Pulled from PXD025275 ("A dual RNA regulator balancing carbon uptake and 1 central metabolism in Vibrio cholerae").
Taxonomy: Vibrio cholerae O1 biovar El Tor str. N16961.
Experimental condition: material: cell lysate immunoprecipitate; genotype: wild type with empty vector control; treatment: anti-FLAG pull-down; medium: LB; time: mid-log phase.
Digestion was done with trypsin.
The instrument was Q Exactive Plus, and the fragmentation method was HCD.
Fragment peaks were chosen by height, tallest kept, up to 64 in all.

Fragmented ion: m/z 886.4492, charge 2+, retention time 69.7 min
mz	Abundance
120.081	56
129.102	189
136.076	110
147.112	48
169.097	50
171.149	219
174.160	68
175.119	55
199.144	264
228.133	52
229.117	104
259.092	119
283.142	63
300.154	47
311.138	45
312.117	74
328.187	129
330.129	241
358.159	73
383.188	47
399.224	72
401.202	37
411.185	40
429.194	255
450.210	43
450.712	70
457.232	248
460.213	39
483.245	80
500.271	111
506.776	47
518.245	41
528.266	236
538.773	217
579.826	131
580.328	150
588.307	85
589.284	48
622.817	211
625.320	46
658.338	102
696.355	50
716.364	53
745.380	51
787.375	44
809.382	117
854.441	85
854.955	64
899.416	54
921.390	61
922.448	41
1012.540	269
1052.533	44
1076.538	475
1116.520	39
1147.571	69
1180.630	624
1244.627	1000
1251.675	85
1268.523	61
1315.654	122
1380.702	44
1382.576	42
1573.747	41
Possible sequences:
* VVEEAPAPGITEEM[Oxidation]RK, 99%
Molecular formula: C75H126N20O27S
Intensity explained: 76%
Cleavages seen: 8 of 15
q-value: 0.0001
From protein: Biotin carboxylase (VC_0295, Q9KV62)
Position in protein: 239-254
Organism: Vibrio cholerae
Measured neutral mass: 1770.884 Da
Stretches of unproven order: P8-I10, T11-R15
Assignments:
- 147.112: y1
- 809.382: y6
- 1076.538: y9
- 538.773: y9++
- 1147.571: y10
- 1244.627: y11
- 622.817: y11++
- 1315.654: y12
- 658.338: y12++
- 1573.747: y14
- 787.375: y14++
- 199.144: b2
- 328.187: b3
- 457.232: b4
- 528.266: b5
- 625.320: b6
- 696.355: b7
- 129.102: y1-H2O
- 745.380: y6-CH4SO
- 1012.540: y9-CH4SO
- 506.776: y9-CH4SO++
- 1180.630: y11-CH4SO
- 1251.675: y12-CH4SO
- 1380.702: y13-CH4SO
- 171.149: a2
- 500.271: a5
- 169.097: AP internal
- 229.117: VE internal
- 259.092: EE internal
- 312.117: EEA-H2O internal
- 330.129: EEA internal
- 358.159: VEE internal
- 401.202: GITE internal
- 429.194: VEEA internal